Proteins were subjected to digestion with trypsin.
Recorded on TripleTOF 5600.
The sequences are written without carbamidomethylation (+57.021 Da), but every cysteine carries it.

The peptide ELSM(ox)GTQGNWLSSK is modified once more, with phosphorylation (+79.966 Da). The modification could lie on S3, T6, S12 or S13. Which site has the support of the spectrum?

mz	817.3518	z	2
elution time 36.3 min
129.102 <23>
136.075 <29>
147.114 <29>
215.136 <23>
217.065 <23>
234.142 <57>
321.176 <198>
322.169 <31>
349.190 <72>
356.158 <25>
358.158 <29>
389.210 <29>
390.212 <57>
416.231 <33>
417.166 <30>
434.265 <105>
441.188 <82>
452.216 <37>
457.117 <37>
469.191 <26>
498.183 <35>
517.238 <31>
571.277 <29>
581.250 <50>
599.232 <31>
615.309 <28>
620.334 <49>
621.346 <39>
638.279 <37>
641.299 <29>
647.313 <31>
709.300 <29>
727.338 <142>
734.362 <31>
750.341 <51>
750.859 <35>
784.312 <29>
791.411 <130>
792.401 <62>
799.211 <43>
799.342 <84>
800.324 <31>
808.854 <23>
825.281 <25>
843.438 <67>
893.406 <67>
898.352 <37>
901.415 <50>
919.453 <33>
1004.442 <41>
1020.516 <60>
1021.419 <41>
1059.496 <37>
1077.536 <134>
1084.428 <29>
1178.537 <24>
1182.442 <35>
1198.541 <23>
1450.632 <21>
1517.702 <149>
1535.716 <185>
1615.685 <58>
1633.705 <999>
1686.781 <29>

A modification at S3 accounts for y9 at 1020.516 and y10 at 1077.536, whereas one at T6 does not. When tested against y3 at 321.176, y7 at 791.411 and y10 at 1077.536, the placement at S3 holds and the placement at S12 does not. On the basis of y3 at 321.176, y7 at 791.411 and y10 at 1077.536, the site that fits is S3, not S13. The modification is located at S3, i.e. ELS(ph)M(ox)GTQGNWLSSK.

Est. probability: 0.99
Interpreted peaks: {"147.114": "y1", "234.142": "y2", "321.176": "y3", "434.265": "y4", "620.334": "y5", "791.411": "y7", "919.453": "y8", "1020.516": "y9", "1077.536": "y10", "129.102": "y1-H2O", "825.281": "b7-H2O", "1182.442": "b10-H2O", "215.136": "a2", "1633.705": "precursor"}